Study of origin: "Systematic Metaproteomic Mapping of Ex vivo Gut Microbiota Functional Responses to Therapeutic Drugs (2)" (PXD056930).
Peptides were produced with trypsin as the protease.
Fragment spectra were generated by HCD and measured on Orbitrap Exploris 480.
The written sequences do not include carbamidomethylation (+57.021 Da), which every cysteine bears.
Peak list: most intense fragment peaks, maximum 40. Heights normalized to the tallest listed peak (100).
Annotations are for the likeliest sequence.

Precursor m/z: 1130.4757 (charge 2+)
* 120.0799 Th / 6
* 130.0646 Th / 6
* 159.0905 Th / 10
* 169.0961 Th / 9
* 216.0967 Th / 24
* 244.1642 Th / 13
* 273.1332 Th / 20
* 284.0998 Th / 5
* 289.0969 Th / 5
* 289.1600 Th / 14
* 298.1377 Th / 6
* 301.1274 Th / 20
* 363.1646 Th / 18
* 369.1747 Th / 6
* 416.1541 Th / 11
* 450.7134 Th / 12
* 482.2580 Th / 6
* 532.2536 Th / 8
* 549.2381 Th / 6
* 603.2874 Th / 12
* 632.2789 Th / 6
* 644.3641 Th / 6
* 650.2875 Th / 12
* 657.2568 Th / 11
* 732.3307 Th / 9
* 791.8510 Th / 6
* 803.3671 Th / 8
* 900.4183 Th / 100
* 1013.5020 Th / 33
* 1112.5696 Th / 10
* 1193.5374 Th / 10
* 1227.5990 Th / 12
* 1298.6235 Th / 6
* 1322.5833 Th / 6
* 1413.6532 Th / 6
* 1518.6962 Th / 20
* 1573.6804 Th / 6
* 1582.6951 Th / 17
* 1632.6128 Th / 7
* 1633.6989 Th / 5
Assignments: 120.0799 (imm. F), 159.0905 (imm. W), 273.1332 (a2), 284.0998 (b2-NH3), 289.1600 (y3), 301.1274 (b2), 416.1541 (b3), 644.3641 (y6), 791.8510 (y14^2), 1193.5374 (y11), 1322.5833 (y12), 1518.6962 (y14-CH4SO), 1582.6951 (y14)
Likeliest peptide: NWDFDPYEGM[+15.9949]ETDELIGGR
Estimated confidence: probable, 90%
Formula: C98H138N24O36S
Calculated mass: 2258.9426 Da
Share of listed intensity explained: 30%
Bond coverage: 7 of 18
Measured neutral mass: 2258.937 Da
Residues whose order the peaks leave open: N1-W2, F4-D5, P6-Y7, G9-D13, E14-I16, G17-R19